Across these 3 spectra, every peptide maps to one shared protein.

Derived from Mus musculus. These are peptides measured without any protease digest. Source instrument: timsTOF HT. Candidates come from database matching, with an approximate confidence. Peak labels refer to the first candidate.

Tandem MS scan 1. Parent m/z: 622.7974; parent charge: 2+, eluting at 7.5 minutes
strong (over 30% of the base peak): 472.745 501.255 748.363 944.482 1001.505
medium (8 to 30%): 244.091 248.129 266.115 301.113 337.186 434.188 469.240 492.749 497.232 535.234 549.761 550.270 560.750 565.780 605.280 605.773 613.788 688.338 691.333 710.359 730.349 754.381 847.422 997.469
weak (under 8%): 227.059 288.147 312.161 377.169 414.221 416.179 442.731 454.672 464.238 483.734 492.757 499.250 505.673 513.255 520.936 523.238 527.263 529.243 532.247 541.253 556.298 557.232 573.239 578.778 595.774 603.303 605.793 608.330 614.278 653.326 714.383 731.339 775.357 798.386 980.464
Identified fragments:
y3 +TGA: 248.129
y4 +E: 377.169
y5 +G: 434.188
y6 +T: 535.234
y7 +R: 691.333
y8 +G: 748.363
y9 +V: 847.422
y10 +P: 944.482
y10^2: 472.745
y11 +G: 1001.505
y11^2: 501.255
b2 +DQ: 244.091
b3 +G: 301.113
b5 +PV: 497.232
b7 +GR: 710.359
b10 +TGE: 997.469
b11^2 +T: 549.761
y5-H2O: 416.179
y8-H2O: 730.349
y8-NH3: 731.339
y10-NH3^2: 464.238
y11-NH3^2: 492.749
b11-NH3^2: 541.253
a5: 469.240
precursor-H2O^2: 613.788
precursor-NH3^2: 614.278
Proposed peptide: DQGPVGRTGETGA [99%]

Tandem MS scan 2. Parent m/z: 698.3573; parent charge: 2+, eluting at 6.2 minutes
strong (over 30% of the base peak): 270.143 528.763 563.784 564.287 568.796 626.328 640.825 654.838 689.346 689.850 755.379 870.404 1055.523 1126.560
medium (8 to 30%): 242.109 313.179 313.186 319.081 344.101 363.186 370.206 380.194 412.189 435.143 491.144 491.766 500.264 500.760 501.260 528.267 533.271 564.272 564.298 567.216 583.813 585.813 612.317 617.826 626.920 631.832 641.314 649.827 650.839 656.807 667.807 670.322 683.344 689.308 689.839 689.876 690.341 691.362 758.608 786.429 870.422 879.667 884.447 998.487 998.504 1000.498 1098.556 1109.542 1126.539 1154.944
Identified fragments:
y3 +PGP: 270.143
y8: 755.379
y9 +D: 870.404
y11 +GK: 1055.523
y11^2: 528.267
y13^2 +PV: 626.328
y14^2 +G: 654.838
b3 +SGP: 242.109
b7: 641.314
b11: 998.504
b12 +Q: 1126.560
b12^2: 563.784
b13^2 +P: 612.317
b14^2 +G: 640.825
y12-H2O^2: 568.796
b5-H2O: 380.194
b12-NH3: 1109.542
precursor-H2O^2: 689.346
precursor-NH3^2: 689.839
precursor-H2O^2 isotope: 689.850
precursor-NH3^2 isotope: 690.341
Proposed peptide: SGPVGKDGRSGQPGP [99%]

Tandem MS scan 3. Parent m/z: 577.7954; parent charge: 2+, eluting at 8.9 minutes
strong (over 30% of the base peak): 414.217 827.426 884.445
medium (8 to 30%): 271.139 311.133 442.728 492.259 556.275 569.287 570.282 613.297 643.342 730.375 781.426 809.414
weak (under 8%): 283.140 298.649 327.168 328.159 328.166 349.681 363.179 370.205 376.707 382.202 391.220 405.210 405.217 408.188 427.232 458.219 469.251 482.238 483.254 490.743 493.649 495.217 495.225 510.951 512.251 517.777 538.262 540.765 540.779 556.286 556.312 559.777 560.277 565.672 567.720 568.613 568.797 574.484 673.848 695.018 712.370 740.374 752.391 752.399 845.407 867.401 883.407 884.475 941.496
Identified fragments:
y5: 458.219
y7 +GK: 643.342
y8 +S: 730.375
y9 +P: 827.426
y9^2: 414.217
y10 +G: 884.445
y10^2: 442.728
y11^2 +V: 492.259
b3 +GNV: 271.139
b4 +G: 328.159
b6 +PS: 512.251
b11^2: 490.743
y8-H2O: 712.370
y9-H2O: 809.414
y9-H2O^2: 405.210
y11-H2O^2: 483.254
y12-NH3^2: 540.765
b4-NH3: 311.133
b5-NH3: 408.188
b6-NH3: 495.217
b11-NH3^2: 482.238
precursor-H2O^2: 568.797
precursor-NH3^2: 569.287
int PSGKEG: 556.275
Proposed peptide: GNVGPSGKEGPVG [99%]

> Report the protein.
Collagen alpha-2(I) chain (Col1a2, Q01149).

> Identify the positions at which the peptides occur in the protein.
GNVGPSGKEGPVG (463-475), DQGPVGRTGETGA (830-842), SGPVGKDGRSGQPGP (1065-1079).

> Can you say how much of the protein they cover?
41 of 1372 residues, which is 3%.